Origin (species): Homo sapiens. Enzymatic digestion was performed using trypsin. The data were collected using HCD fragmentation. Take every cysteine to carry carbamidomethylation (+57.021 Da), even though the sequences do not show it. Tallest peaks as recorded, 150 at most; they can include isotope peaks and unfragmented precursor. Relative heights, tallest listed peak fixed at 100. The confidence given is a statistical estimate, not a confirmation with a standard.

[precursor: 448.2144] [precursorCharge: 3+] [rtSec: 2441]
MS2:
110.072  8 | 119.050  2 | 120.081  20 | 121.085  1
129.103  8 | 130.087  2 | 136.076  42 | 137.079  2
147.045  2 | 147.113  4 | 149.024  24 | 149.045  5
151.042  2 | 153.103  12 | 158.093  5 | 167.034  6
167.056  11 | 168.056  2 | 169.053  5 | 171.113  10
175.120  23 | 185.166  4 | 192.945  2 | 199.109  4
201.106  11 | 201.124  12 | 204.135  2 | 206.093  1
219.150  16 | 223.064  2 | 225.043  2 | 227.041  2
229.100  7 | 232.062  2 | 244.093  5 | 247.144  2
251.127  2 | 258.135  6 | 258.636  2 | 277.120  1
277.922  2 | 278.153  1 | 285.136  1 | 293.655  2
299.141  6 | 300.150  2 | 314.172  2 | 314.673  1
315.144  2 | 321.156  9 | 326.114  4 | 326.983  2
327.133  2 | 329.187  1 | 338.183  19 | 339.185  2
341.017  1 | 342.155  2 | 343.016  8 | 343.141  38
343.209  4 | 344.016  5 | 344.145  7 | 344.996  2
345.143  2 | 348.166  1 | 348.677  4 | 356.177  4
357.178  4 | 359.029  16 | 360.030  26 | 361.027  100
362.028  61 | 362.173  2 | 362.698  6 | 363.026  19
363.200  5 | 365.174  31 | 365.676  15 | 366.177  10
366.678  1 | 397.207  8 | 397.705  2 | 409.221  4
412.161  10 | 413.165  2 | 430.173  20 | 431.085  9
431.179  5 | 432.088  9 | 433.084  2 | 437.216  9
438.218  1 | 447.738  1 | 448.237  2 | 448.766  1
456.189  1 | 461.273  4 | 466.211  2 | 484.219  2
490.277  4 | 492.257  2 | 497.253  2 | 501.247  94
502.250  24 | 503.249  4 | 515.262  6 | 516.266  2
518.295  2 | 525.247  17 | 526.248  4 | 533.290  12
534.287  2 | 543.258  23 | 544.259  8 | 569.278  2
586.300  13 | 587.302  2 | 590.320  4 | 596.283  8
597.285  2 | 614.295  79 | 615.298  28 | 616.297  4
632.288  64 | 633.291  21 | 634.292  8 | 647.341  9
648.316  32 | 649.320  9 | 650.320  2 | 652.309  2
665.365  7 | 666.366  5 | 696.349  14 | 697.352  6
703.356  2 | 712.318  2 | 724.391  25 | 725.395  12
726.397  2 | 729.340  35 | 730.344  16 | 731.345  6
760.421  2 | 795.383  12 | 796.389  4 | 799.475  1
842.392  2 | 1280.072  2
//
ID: [Acetyl]-YHSLAPMYYR (0.99)
Modifications: acetylation on the N-terminus | Molecular formula: C63H87N15O16S | Monoisotopic mass: 1341.6176 Da | Share of listed intensity explained: 53% | Neutral mass: 1341.621 Da
Labelled peaks:
immonium H 110.072
immonium Y 136.076
immonium Y isotope 137.079
y1-NH3 158.093
y1 175.120
int(PM-CO) 201.106
int(SL) 201.124
int(PM) 229.100
y3++ 251.127
int(YY-CO) 299.141
a2 315.144
y2-NH3 321.156
int(YY) 327.133
y2 338.183
y2 isotope 339.185
b2 343.141
b2 isotope 344.145
b6++ 356.177
y5++ 365.174
y5++ isotope 365.676
y5++ 2nd isotope 366.177
y5++ 3rd isotope 366.678
int(HSLA) 409.221
b3-H2O 412.161
b3-H2O isotope 413.165
b3 430.173
b3 isotope 431.179
y3-NH3 484.219
y3 501.247
y3 isotope 502.250
y3 2nd isotope 503.249
a4 515.262
a4 isotope 516.266
b4-H2O 525.247
b4-H2O isotope 526.248
b4 543.258
b4 isotope 544.259
y9++ 569.278
a5 586.300
a5 isotope 587.302
b5-H2O 596.283
b5-H2O isotope 597.285
b5 614.295
b5 isotope 615.298
b5 2nd isotope 616.297
y4 632.288
y4 isotope 633.291
y4 2nd isotope 634.292
y5-NH3 712.318
y5 729.340
y5 isotope 730.344
y5 2nd isotope 731.345
b7 842.392